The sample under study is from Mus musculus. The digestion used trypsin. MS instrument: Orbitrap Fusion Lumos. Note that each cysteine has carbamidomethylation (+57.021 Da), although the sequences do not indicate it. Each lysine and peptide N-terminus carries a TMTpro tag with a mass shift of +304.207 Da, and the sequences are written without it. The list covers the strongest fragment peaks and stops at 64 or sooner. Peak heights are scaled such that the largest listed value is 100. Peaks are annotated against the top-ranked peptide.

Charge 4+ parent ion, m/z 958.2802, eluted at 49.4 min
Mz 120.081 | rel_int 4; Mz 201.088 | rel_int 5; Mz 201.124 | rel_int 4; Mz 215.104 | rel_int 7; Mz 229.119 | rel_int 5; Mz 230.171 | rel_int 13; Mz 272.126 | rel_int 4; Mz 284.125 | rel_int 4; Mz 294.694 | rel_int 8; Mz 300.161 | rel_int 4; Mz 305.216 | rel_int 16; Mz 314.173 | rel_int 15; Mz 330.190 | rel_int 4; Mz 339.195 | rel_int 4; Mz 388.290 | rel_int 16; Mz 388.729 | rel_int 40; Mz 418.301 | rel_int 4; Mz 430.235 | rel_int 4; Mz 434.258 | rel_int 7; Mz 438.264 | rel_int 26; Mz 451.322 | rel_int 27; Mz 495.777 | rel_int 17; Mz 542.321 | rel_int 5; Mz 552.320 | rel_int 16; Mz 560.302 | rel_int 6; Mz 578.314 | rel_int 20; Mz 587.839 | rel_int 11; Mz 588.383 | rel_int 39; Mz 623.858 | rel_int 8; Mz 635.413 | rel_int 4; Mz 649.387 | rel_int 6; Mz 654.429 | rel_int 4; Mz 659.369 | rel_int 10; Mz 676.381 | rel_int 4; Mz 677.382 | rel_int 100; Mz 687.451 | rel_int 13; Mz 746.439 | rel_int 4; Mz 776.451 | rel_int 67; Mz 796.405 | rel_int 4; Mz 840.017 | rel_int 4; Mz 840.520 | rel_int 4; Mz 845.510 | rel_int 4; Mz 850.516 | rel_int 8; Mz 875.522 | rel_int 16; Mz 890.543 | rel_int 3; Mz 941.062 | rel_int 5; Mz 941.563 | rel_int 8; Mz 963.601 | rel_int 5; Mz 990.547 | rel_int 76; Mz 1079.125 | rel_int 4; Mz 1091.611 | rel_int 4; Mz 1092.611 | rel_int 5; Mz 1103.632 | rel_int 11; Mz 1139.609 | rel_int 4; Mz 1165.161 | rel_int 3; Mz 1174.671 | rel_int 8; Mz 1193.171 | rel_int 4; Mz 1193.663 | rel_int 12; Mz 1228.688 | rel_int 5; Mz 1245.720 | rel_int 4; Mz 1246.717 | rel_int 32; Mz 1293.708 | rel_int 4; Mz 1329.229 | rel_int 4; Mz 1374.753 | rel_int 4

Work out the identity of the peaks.
ion	m/z
y1	451.322
y2	588.383
y2++	294.694
y3	687.451
y4	850.516
y5	963.601
y8	1246.717
y8++	623.858
y9++	840.017
y10++	890.543
y11++	941.062
y13++	1079.125
y16++	1193.171
y17++	1228.688
b1	434.258
b3	578.314
b4	677.382
b5	776.451
b6	875.522
b7	990.547
b8	1103.632
b9	1174.671
b11	1374.753
b3-H2O	560.302
b4-H2O	659.369
a4	649.387
internal-AE	201.088
internal-DL-CO	201.124
internal-VD	215.104
internal-DL	229.119
internal-AAE	272.126
internal-PGE	284.125
internal-VVD	314.173
immonium F	120.081
intact tag	305.216
y9++ iso1	840.520
y11++ iso1	941.563
y16++ iso1	1193.663

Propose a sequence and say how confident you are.
EGSVVVDLAAEAGGNFETTKPGELYVHK
Estimated confidence: near certain

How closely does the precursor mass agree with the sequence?
Compared with the calculated m/z (958.2753), the error amounts to +5.1 ppm.

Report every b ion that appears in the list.
b1, b3, b4, b5, b6, b7, b8, b9 and b11.

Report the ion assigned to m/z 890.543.
The ion observed at m/z 890.543 is y10++. It represents the last 10 residues (TKPGELYVHK), charge 2+.